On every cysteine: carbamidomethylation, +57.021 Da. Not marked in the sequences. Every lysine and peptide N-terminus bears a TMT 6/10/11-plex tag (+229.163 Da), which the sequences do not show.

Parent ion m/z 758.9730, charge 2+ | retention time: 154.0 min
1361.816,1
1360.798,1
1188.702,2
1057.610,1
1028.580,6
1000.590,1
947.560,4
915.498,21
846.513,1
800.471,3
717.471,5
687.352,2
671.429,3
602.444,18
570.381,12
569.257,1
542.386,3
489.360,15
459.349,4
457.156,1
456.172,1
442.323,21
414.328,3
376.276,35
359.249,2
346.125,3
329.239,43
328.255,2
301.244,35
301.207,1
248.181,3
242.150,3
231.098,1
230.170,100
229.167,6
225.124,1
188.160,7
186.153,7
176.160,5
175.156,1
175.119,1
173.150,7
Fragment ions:
- 376.276: y1
- 489.360: y2
- 602.444: y3
- 717.471: y4
- 846.513: y5
- 947.560: y6
- 1188.702: y8
- 329.239: b1
- 442.323: b2
- 570.381: b3
- 671.429: b4
- 800.471: b5
- 915.498: b6
- 1028.580: b7
- 359.249: y1-NH3
- 1057.610: y7-H2O
- 301.244: a1
- 414.328: a2
- 542.386: a3
- 1000.590: a7
- 231.098: internal TE
- 242.150: internal LQ
- 346.125: internal TED
- 230.170: intact tag
Candidate peptides:
- VLQTEDIIK: confident, 99%
Theoretical neutral mass: 1515.9278 Da
Explained intensity: 87%
Protein match: Chaperone protein dnaK (dnaK, Q4G366)
Location: 91-99
Neutral mass: 1515.931 Da
Stretches of unproven order: none

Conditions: Organism of origin: Emiliania huxleyi. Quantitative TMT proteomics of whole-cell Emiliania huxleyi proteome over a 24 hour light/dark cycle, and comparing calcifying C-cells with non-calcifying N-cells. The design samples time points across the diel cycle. Cleavage enzyme: trypsin. Measured on Q Exactive HF (HCD).